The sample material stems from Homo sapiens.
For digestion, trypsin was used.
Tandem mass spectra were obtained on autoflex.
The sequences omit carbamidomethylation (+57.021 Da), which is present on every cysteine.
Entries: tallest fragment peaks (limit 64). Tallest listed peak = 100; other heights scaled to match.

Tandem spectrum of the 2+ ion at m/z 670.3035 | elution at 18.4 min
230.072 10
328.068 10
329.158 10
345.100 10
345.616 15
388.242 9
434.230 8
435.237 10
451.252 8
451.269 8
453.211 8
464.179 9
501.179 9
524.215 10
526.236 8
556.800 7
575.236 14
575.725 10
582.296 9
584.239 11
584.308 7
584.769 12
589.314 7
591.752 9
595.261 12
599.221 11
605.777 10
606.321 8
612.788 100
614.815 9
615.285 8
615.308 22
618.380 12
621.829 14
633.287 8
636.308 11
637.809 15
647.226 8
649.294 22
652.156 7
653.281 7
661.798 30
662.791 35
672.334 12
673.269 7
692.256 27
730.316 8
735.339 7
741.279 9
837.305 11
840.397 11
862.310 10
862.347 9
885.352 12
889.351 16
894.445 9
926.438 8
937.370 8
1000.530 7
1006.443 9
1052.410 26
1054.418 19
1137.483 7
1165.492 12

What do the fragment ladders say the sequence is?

The precursor's neutral mass is 1338.592 Da, given m/z 670.3035 and charge 2+.

The y ions, taken from the C-terminus, build up from water plus a proton (19.018):
y(n) 451.269: +432.251 = residues not identified by this step
y(n) 582.296: +131.027 = M
y(n) 840.397: +258.101 = perhaps E + E
Step from the final y ion to the whole peptide (MH+): 499.20 = residues not identified by this step

b series from the N-terminal end, starting value H+ (1.007):
b(n) 889.351: +888.344 = residues not identified by this step
b(n) 1052.410: +163.059 = Y
b(n) 1165.492: +113.082 = L/I
The gap from the last b ion to the whole peptide (MH+, less water) is 156.10, which corresponds to R

These steps get as far as [499.20][258.101]MYLR, leaving the gaps open. L is written for L/I.

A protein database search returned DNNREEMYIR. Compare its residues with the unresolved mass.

Gap 499.20 -> DNNR (499.214)
Gap 258.101 -> EE (258.085)
Whole peptide: calculated 1338.599 Da, measured 1338.592.

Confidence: 0.99
Fragment matches:
- y3, 451.269
- y4, 582.296
- y9(2+), 612.788
- precursor-NH3(2+), 661.798
- b6-NH3, 741.279
- y6, 840.397
- b7, 889.351
- b8, 1052.410
- b9, 1165.492